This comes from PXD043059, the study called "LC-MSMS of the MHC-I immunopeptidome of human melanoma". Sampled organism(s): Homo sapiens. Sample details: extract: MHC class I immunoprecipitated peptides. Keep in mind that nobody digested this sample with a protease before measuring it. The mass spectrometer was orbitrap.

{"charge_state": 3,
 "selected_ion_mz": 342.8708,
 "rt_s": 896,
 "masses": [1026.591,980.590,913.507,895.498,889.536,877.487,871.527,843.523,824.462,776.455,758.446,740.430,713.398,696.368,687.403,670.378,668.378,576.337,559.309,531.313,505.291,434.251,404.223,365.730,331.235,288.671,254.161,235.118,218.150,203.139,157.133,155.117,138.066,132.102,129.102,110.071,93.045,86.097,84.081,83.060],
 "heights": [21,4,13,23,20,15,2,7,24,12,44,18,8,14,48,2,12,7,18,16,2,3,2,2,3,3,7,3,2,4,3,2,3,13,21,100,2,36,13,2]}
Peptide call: HPRPAHKAI (99%)
Modifications: none | Chemical formula: C46H75N17O10 | Intensity explained: 72% | Bonds covered: 6 of 8 | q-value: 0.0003 | Precursor neutral mass: 1025.591 Da
Labelled peaks:
* 84.081 = imm(K-NH3)
* 86.097 = imm(L/I)
* 110.071 = imm(H)
* 132.102 = y_1+
* 203.139 = y_2+
* 235.118 = b_2+
* 254.161 = int. PR
* 331.235 = y_3+
* 404.223 = b_7-NH3++
* 434.251 = int. PAHK
* 505.291 = int. PAHKA
* 531.313 = a_5+
* 559.309 = b_5+
* 668.378 = a_6+
* 687.403 = int. PRPAHK
* 696.368 = b_6+
* 824.462 = b_7+
* 877.487 = b_8-H2O+
* 889.536 = y_8+
* 895.498 = b_8+
* 1026.591 = precursor+